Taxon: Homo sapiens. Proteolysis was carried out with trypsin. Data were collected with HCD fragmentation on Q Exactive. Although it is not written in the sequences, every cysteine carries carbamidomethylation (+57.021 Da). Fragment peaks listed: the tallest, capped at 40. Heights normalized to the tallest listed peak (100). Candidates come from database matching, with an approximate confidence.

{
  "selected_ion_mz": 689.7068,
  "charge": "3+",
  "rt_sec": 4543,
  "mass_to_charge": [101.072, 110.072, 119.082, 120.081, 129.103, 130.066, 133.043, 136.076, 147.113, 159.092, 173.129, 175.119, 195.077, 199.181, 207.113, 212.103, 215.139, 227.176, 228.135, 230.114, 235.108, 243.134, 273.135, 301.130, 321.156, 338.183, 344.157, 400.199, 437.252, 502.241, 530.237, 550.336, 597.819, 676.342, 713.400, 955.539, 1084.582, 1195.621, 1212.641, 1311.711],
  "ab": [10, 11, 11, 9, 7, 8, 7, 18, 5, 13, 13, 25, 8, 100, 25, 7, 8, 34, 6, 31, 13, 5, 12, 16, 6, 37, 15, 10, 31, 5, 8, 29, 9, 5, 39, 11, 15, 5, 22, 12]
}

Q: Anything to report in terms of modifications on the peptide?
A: Yes, as follows: a diglycine remnant of ubiquitin on K10.

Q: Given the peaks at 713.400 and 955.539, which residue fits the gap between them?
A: That is a gap of 242.139, so it matches lysine (K) with a diglycine remnant of ubiquitin (residue mass 242.138).

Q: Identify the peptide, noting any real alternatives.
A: LLTQNWVQEK(gg)YLVYR 99%

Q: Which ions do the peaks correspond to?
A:
m/z 175.12: y1+
m/z 338.18: y2+
m/z 437.25: y3+
m/z 550.34: y4+
m/z 713.40: y5+
m/z 955.54: y6+
m/z 1084.58: y7+
m/z 1212.64: y8+
m/z 1311.71: y9+
m/z 227.18: b2+
m/z 321.16: y2-NH3+
m/z 1195.62: y8-NH3+
m/z 597.82: y8-H2O++
m/z 199.18: a2+
m/z 212.10: int(TQ-H2O)
m/z 215.14: int(LT)
m/z 228.14: int(VQ)
m/z 230.11: int(TQ)
m/z 273.14: int(NW-CO)
m/z 301.13: int(NW)
m/z 344.16: int(TQN)
m/z 400.20: int(NWV)
m/z 530.24: int(TQNW)
m/z 101.07: imm. Q
m/z 136.08: imm. Y
m/z 159.09: imm. W

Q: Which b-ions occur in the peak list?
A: b2.

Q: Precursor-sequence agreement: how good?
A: A theoretical m/z of 689.7056 puts the error at +1.8 ppm.

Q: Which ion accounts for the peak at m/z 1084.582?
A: m/z 1084.582 is identified as y7+, representing the last 7 residues (EKYLVYR), charge 1+.

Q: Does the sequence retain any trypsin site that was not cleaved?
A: Zero missed sites.